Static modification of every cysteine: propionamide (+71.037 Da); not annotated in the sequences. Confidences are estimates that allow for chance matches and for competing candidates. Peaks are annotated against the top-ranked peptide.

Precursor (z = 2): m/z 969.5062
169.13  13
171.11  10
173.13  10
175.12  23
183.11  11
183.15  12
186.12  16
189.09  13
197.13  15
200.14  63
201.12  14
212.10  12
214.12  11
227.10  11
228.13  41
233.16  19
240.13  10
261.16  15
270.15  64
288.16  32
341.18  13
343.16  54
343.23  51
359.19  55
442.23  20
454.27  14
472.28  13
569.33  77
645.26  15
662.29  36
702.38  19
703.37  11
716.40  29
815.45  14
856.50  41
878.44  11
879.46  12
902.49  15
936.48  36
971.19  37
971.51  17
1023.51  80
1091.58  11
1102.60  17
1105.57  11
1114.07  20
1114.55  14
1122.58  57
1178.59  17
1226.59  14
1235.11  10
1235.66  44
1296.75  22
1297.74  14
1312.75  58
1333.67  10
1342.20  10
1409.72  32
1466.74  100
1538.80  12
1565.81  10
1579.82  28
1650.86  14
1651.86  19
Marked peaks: 169.13 (internal PV-CO) | 171.11 (internal VA) | 173.13 (internal TV-CO) | 183.11 (internal TV-H2O) | 189.09 (b2) | 197.13 (internal PV) | 201.12 (internal TV) | 227.10 (internal PE) | 270.15 (b3-H2O) | 288.16 (b3) | 341.18 (b4-H2O) | 343.23 (y3) | 359.19 (b4) | 454.27 (b5-H2O) | 472.28 (b5) | 569.33 (y5) | 716.40 (y6) | 879.46 (y7) | 936.48 (y8) | 1023.51 (y9) | 1105.57 (y10-NH3) | 1122.58 (y10) | 1235.66 (y11) | 1409.72 (y12) | 1466.74 (b14) | 1579.82 (y14) | 1650.86 (y15) | 1651.86 (y15 13C)
Proposed peptides: {"STVALGCLVSGYFPEPVK": "99%"}
Formula: C89H140N20O26S | Theoretical neutral mass: 1936.9968 Da | Intensity explained: 54% | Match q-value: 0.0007 | Neutral mass: 1936.998 Da

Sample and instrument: Proteins were cut into peptides with trypsin. Spectra were acquired by HCD fragmentation; the instrument was Orbitrap Exploris 240.